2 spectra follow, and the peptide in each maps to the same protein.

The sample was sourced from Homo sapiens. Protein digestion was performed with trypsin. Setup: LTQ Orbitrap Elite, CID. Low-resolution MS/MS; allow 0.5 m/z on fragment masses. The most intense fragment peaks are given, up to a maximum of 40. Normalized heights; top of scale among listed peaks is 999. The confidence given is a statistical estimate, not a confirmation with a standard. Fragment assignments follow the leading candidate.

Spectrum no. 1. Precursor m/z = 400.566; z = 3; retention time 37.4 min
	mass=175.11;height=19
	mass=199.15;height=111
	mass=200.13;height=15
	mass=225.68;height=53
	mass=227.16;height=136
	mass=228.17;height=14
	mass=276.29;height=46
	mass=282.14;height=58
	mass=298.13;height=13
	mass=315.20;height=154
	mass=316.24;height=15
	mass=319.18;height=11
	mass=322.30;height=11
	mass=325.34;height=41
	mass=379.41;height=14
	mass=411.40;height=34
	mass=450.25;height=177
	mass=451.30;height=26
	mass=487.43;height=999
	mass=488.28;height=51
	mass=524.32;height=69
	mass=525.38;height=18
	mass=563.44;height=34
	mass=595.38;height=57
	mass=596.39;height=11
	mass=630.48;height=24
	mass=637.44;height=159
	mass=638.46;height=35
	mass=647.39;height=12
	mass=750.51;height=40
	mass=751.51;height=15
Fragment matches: y4 at 450.25, y4 2+ at 225.68, y5 +L at 563.44, y5 2+ at 282.14, y9 2+ at 487.43, b2 +LI at 227.16, b5 +PEA at 524.32, b6 +L at 637.44, b7 +L at 750.51, b8 2+ +A at 411.40, a2 at 199.15, y4 13C at 451.30, b5 13C at 525.38, b6 13C at 638.46, b7 13C at 751.51
Potential peptides:
1) LIPEALLAGM[+15.9949]R (almost certain, 99%)

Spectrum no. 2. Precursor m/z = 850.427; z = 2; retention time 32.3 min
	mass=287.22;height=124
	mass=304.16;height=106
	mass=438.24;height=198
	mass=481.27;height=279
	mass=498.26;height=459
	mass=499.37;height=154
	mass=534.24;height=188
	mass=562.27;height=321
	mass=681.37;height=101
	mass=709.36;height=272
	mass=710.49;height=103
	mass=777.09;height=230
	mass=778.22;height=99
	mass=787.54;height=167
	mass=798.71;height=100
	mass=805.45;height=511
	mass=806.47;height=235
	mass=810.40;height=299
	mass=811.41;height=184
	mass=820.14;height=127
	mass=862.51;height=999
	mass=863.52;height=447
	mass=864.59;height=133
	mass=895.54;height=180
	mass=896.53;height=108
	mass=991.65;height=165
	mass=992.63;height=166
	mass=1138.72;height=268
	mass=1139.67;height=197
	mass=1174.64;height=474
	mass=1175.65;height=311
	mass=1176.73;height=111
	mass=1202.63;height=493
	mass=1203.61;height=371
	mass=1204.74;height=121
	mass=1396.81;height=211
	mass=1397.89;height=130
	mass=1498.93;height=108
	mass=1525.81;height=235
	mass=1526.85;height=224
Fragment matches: y4 at 498.26, y7 +PPL at 805.45, y8 +G at 862.51, y9 +E at 991.65, y10 +F at 1138.72, y13 2+ +REE at 777.09, b4 at 562.27, b5 +F at 709.36, b7 +EG at 895.54, b8 +P at 992.63, b10 +PL at 1202.63, b13 +PPE at 1525.81, y4-NH3 at 481.27, y7-H2O at 787.54, a4 at 534.24, a5 at 681.37, a6 at 810.40, b2-NH3 or y2-NH3 at 287.22, y2 or b2 at 304.16, y12 or b12 at 1396.81, y4 13C at 499.37, b5 13C at 710.49, y7 13C at 806.47, y8 13C at 863.52, b7 13C at 896.53, y10 13C at 1139.67, b10 13C at 1203.61, b13 13C at 1526.85
Potential peptides:
1) FREEFEGPPLPPER (almost certain, 99%)

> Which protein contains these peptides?
BEN domain-containing protein 3 (BEND3, Q5T5X7).

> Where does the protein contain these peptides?
LIPEALLAGMR (77-87), FREEFEGPPLPPER (680-693).

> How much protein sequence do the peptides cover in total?
They cover 3% of the protein, 25 of its 828 residues.